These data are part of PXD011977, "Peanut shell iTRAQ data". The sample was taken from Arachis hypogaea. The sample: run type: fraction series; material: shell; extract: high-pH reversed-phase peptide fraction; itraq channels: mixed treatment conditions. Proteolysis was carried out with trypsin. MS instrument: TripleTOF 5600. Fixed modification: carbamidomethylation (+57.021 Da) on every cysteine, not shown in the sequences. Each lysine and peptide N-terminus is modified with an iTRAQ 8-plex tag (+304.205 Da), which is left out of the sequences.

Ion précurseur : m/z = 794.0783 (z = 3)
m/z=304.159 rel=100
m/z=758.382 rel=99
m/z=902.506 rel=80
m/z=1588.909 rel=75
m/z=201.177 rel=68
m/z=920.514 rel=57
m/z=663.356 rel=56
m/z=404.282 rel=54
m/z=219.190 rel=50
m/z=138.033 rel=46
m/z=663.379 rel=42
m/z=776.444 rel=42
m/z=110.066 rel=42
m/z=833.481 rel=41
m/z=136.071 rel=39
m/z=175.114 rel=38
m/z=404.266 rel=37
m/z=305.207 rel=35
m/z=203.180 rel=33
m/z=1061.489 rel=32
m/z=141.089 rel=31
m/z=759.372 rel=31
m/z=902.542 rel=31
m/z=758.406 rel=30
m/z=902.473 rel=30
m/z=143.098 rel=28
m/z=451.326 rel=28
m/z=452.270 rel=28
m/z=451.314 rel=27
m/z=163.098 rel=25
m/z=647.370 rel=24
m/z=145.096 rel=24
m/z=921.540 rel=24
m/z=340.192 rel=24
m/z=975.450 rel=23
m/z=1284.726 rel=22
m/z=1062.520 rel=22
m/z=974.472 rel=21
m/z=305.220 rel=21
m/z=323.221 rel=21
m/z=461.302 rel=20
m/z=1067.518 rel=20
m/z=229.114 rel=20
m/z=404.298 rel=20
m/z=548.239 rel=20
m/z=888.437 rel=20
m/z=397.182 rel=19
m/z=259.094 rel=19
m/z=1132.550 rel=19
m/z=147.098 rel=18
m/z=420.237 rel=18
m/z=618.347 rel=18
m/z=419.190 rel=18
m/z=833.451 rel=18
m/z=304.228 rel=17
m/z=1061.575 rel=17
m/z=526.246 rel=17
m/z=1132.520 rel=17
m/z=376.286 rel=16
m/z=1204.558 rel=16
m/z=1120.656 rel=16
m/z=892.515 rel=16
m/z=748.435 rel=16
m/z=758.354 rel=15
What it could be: {"VGSDLGSISGAASSEPLEDER": "very strong"}
Modifications: only the fixed ones
Monoisotopic mass: 2379.1708 Da
Precursor mass error: +17.7 ppm
Protein match: RCK N-terminal domain-containing protein (Ahy_B02g057238, A0A445ABC6)
Protein positions: 122-142
Taxon: Arachis hypogaea
Precursor neutral mass: 2379.213 Da
Order not shown by the fragments: S3-D4, I8-A11, S13-E15, P16-L17, E20-R21
Fragment annotation:
304.16 → y2
419.19 → y3
548.24 → y4
758.35 → y6
1061.49 → y9
1132.52 → y10
404.28 → b1
461.30 → b2
663.36 → b4
776.44 → b5
833.48 → b6
920.51 → b7
902.47 → b7-H2O
376.29 → a1